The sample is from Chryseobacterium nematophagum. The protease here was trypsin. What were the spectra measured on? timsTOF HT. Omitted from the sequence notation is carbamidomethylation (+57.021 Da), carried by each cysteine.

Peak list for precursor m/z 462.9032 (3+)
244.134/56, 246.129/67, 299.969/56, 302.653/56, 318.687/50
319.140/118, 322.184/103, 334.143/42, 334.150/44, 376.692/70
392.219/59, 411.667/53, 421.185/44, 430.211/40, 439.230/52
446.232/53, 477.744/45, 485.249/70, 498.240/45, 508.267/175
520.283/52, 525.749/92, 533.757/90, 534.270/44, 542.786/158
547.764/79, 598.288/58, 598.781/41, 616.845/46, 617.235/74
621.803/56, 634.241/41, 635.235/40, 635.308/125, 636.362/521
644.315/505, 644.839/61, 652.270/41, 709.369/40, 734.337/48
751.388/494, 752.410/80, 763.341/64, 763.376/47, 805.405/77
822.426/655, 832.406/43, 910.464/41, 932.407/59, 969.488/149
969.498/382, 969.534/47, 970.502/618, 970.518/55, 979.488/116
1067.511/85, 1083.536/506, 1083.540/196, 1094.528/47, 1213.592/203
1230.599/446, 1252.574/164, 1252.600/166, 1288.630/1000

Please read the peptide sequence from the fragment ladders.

With m/z 462.9032 and charge 3+, the precursor has a neutral mass of 1385.688 Da.

y ions read from the C-terminal end; the starting point is water plus a proton (19.018):
y2 322.184: +303.166 = possibly F + R
y3 508.267: +186.083 = W
y4 636.362: +128.095 = K
y5 751.388: +115.026 = D
y6 822.426: +71.038 = A
y7 969.498: +147.072 = F
y8 1083.536: +114.038 = N
y9 1230.599: +147.063 = F
The last y ion falls 156.10 short of MH+, which corresponds to possibly R, or G + V

The steps fix <156.10>FNFADKW<303.166>, where a mass stands for residues that they leave open.

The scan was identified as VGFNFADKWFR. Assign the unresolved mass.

The gap of 156.10 is VG, calculated 156.090.
The gap of 303.166 is FR, calculated 303.170.
Its calculated mass is 1385.688 Da, and the precursor gives 1385.688.

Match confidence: 0.99
What each peak is: y6+ at 822.426, y4+ at 636.362, y8+ at 1083.536, y10++ at 644.315, y5+ at 751.388, y9+ at 1230.599, y7+ at 969.498, y9-NH3+ at 1213.592, y3+ at 508.267, y10-H2O++ at 635.308, int GFN at 319.140, y2+ at 322.184, y8-NH3++ at 533.757, y6-NH3+ at 805.405, y7++ at 485.249, b10-NH3++ at 598.288, y4++ at 318.687, int DKW at 430.211